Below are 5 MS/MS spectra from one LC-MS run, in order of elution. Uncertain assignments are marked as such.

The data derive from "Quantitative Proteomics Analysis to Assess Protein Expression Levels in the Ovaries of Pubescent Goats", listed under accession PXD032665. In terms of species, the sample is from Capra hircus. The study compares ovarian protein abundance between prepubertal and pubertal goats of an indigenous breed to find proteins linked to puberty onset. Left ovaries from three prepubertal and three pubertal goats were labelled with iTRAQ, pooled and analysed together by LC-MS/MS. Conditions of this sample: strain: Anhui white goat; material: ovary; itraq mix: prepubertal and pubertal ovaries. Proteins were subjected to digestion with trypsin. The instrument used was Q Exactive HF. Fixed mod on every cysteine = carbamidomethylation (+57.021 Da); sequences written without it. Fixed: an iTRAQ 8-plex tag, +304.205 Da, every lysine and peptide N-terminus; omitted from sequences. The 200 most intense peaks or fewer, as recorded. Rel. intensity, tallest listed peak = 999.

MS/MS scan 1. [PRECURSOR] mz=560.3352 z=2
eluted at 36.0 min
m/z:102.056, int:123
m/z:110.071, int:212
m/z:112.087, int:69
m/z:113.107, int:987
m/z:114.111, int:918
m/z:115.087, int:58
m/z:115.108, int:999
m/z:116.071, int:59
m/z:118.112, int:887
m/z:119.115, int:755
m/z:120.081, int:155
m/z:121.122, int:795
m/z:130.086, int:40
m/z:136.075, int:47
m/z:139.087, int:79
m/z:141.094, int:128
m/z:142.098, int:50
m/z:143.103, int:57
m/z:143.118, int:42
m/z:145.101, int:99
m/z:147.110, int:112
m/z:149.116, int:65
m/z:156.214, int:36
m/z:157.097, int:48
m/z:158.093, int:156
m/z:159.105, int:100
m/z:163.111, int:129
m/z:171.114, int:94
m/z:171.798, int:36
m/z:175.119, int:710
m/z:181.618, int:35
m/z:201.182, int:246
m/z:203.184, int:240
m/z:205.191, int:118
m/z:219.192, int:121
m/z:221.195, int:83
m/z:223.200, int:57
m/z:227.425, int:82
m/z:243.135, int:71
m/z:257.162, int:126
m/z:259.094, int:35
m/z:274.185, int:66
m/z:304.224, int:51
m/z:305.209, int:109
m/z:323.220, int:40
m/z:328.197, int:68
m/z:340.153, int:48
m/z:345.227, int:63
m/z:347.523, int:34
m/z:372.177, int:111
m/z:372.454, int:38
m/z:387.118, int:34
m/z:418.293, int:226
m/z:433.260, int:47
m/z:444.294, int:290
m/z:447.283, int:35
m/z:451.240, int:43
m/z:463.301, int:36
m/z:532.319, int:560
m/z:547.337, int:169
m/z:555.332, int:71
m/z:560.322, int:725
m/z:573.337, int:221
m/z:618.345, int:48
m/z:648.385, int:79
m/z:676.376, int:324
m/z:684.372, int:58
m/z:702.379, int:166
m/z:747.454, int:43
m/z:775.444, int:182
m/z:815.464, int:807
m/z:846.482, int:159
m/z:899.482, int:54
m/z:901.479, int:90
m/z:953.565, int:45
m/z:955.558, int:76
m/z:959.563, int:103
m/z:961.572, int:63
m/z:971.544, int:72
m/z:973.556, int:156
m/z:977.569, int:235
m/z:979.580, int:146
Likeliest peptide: LEEVAVR
Conf.: 90%
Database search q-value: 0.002; Residues whose order the peaks leave open: none
Peak annotations:
  102.056 E immonium
  112.087 R-NH3 immonium
  113.107 reporter ion
  114.111 reporter ion
  115.108 reporter ion
  118.112 reporter ion
  119.115 reporter ion
  121.122 reporter ion
  158.093 y1-NH3
  175.119 y1
  257.162 y2-NH3
  274.185 y2
  305.209 cleaved tag
  328.197 y3-NH3
  345.227 y3
  418.293 b1
  444.294 y4
  547.337 b2
  555.332 y5-H2O
  573.337 y5
  648.385 a3
  676.376 b3
  684.372 y6-H2O
  702.379 y6
  747.454 a4
  775.444 b4
  846.482 b5

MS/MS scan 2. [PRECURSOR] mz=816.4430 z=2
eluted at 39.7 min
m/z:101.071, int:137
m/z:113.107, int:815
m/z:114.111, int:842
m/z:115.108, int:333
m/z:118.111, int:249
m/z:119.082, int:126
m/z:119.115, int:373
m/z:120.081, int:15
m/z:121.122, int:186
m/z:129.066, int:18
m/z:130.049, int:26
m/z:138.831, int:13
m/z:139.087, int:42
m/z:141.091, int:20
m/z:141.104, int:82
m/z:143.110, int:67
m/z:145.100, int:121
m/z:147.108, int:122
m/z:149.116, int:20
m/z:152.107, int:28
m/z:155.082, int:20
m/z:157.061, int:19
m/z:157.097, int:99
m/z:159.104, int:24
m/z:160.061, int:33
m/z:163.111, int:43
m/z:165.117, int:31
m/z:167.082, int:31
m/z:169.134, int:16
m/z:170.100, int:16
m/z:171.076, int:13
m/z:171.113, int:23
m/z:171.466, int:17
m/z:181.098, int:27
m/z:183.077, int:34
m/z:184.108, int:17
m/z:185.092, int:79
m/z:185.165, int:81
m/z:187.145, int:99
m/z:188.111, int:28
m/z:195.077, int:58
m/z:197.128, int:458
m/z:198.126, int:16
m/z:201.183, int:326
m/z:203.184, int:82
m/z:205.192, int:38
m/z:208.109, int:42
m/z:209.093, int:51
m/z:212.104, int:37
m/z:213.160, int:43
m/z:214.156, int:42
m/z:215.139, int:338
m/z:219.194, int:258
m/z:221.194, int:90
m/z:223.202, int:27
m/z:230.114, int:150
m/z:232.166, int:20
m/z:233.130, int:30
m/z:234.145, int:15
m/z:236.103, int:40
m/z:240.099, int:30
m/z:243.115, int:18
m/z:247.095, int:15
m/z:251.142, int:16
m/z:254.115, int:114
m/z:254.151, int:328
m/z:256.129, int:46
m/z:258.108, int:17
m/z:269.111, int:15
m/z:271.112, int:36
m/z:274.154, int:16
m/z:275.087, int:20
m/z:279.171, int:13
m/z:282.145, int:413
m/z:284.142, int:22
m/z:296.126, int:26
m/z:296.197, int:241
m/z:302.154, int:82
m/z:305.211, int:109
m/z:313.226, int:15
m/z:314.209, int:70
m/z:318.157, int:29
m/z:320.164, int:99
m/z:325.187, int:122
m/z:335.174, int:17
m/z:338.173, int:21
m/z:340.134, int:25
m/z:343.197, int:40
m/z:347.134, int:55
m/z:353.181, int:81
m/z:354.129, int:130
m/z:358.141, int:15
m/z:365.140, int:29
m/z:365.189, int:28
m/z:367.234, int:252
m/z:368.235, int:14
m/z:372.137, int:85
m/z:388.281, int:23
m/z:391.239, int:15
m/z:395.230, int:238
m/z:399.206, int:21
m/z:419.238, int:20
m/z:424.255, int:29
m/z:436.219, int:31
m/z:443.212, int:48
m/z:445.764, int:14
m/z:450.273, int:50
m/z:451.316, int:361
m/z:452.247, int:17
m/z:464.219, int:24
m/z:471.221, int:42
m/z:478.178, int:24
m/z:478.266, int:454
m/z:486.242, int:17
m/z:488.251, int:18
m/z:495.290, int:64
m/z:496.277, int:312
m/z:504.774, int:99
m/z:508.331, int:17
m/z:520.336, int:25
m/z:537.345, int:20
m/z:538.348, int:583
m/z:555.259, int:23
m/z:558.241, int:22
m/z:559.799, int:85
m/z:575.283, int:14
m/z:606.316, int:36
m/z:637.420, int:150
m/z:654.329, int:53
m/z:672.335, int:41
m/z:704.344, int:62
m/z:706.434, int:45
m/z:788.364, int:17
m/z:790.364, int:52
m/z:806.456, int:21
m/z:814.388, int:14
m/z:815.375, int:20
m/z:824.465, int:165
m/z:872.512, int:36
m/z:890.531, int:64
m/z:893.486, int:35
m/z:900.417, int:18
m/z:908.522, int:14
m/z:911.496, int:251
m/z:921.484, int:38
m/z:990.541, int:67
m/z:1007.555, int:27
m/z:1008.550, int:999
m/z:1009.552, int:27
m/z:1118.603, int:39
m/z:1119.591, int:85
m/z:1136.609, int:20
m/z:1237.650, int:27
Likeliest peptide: unidentified

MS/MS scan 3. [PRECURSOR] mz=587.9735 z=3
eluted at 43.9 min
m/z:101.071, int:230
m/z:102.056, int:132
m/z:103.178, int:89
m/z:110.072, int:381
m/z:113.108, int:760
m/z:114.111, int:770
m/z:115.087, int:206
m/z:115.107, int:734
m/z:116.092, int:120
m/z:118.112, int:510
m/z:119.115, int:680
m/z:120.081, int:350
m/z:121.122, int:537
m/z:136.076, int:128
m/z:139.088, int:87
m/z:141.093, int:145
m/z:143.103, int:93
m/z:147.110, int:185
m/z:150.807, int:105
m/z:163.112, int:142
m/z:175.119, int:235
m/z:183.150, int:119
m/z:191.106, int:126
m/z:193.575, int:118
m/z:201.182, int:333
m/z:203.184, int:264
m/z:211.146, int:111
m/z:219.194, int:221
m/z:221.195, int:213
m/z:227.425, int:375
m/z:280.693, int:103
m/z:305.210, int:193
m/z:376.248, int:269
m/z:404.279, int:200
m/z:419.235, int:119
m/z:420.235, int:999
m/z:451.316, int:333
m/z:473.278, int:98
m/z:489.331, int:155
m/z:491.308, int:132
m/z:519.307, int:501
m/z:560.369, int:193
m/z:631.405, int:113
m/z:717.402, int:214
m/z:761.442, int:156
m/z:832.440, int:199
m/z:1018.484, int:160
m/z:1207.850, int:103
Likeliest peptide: DVPQGEDMLNAIR
Conf.: 95%
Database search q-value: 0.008; Residues whose order the peaks leave open: P3-Q4, G5-E6, M8-L9, N10-I12
Peak annotations:
  101.071 Q immonium
  102.056 E immonium
  113.108 reporter ion
  114.111 reporter ion
  115.107 reporter ion
  118.112 reporter ion
  119.115 reporter ion
  121.122 reporter ion
  175.119 y1
  305.210 cleaved tag
  420.235 b1
  473.278 y4
  491.308 a2
  519.307 b2
  717.402 y6
  832.440 y7
  1018.484 y9

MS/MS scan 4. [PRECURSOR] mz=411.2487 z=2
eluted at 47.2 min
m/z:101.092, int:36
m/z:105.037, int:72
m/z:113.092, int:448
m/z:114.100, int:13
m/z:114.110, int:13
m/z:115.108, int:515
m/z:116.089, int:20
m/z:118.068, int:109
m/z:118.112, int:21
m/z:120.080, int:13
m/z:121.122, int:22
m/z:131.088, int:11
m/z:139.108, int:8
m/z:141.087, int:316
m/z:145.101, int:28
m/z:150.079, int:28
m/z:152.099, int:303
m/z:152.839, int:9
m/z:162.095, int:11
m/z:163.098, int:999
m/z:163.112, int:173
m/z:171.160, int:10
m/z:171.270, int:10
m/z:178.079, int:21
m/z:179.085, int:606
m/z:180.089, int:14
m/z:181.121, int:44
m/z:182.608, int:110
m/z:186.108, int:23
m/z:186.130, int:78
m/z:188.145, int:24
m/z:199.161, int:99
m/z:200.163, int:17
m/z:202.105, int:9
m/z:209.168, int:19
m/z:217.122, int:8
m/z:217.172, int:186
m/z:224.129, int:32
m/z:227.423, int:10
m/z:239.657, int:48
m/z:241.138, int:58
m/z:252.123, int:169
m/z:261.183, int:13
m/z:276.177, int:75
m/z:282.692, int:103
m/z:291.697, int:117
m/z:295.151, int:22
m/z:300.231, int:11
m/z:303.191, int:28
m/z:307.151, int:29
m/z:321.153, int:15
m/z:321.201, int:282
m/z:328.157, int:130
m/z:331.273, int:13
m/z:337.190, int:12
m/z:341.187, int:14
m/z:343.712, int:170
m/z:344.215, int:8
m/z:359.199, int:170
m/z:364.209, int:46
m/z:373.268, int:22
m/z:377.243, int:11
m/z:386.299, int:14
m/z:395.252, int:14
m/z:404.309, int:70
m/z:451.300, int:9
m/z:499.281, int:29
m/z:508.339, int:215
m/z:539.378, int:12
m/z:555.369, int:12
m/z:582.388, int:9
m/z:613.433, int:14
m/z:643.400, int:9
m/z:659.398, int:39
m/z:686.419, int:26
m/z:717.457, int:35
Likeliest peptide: unknown

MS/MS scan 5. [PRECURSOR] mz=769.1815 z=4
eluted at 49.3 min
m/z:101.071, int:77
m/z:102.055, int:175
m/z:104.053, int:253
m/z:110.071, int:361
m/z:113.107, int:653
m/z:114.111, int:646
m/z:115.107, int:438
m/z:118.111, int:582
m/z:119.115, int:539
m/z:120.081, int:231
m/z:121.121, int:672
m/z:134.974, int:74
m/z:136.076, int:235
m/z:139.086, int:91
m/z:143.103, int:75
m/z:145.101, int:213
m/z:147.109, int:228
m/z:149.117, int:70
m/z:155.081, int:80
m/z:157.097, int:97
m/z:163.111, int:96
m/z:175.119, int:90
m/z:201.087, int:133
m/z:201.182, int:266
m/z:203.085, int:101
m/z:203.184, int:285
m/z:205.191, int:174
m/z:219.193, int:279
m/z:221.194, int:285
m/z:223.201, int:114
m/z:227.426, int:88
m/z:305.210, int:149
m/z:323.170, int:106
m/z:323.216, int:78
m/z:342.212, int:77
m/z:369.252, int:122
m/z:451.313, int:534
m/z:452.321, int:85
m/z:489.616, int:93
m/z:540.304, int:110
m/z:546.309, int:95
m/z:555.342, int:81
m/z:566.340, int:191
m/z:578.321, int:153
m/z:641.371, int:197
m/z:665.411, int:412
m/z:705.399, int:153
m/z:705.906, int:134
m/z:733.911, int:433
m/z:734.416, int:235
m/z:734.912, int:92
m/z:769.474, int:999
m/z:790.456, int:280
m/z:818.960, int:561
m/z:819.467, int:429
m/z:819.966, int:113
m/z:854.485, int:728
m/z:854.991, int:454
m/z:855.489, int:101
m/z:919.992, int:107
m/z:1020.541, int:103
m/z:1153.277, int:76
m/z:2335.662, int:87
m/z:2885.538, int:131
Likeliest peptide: KLVCGDQGLGAMAEVGTIVDK
Conf.: 99%
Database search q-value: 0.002; Residues whose order the peaks leave open: L2-C4, G5-D6, A13-I18
Peak annotations:
  101.071 Q immonium
  102.055 E immonium
  104.053 M immonium
  113.107 reporter ion
  114.111 reporter ion
  115.107 reporter ion
  118.111 reporter ion
  119.115 reporter ion
  121.121 reporter ion
  157.097 int(VG)
  201.087 int(AE)
  203.085 int(AM)
  305.210 cleaved tag
  369.252 b1++
  451.313 y1
  452.321 y1 iso1
  555.342 b4++
  566.340 y2
  641.371 b6++
  665.411 y3
  705.399 b7++
  705.906 b7++ iso1
  733.911 b8++
  734.416 b8++ iso1
  734.912 b8++ iso2
  790.456 b9++
  818.960 b10++
  819.467 b10++ iso1
  819.966 b10++ iso2
  854.485 b11++
  854.991 b11++ iso1
  855.489 b11++ iso2
  919.992 b12++